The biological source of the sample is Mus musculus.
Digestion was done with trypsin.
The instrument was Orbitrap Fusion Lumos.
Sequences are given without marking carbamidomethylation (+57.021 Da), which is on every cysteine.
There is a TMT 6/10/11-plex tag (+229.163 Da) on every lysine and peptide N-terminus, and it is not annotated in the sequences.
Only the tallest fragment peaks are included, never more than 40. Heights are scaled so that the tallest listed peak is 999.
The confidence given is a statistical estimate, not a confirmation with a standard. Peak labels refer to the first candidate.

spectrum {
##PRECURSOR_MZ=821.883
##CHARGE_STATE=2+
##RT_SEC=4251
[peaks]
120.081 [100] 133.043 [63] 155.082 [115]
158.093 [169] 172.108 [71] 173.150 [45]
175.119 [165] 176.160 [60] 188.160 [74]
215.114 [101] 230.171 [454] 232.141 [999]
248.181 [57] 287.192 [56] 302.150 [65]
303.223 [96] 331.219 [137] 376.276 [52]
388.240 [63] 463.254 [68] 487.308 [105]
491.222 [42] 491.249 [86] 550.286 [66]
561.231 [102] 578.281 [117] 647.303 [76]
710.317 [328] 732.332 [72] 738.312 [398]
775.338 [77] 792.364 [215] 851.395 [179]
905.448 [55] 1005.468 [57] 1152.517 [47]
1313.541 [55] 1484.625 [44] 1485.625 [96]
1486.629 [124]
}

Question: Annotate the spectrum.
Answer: F immonium (120.081), C(cam) immonium (133.043), internal-PG (155.082), y_1-NH3 (158.093), y_1 (175.119), y_2-NH3 (215.114), intact tag (230.171), y_2 (232.141), internal-PGF (302.150), a_1 (303.223), b_1 (331.219), a_2 (463.254), y_5 (491.222), b_2 (491.249), a_3 (550.286), internal-PGFSGD (561.231), b_3 (578.281), a_4 (710.317), b_4 (738.312), y_8-NH3 (775.338), y_8 (792.364), b_5 (851.395), y_9 (905.448), b_7 (1005.468)

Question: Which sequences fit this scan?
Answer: TCSCLPGFSGDGR [99%]